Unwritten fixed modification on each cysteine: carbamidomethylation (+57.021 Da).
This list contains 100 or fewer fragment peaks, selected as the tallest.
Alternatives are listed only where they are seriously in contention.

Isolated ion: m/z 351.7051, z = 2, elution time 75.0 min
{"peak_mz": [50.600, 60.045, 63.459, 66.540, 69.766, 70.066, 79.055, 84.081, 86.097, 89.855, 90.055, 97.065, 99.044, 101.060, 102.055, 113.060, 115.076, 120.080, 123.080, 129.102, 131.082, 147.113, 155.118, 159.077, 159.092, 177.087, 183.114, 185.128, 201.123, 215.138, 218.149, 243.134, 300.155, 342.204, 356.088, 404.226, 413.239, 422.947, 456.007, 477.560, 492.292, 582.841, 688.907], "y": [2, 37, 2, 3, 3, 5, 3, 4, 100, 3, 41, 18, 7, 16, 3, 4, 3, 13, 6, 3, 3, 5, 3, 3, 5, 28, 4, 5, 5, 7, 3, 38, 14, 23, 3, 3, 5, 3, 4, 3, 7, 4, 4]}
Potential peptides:
- IEVALSA (95%)
Modified residues: none | Elemental formula: C31H55N7O11 | Monoisotopic mass: 701.3960 Da | Bonds covered: 5 of 6 | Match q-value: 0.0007 | Protein match: Actin-modulator (MEDL_13851, A0A8S3QXW2) | Residues: 398-404
Ion assignments: immonium S 60.045; immonium L/I 86.097; y1 90.055; immonium E 102.055; y2-H2O 159.077; y2 177.087; internal-LS-H2O 183.114; internal-AL 185.128; internal-LS 201.123; a2 215.138; b2 243.134; internal-EVA 300.155; b3 342.204; b4 413.239

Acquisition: The sample is from Mytilus edulis. Conditions of this sample: material: digestive gland mitochondria; extract: phosphoprotein enrichment; treatment: normoxic control. The enzyme used for digestion was trypsin. What were the spectra measured on? Q Exactive.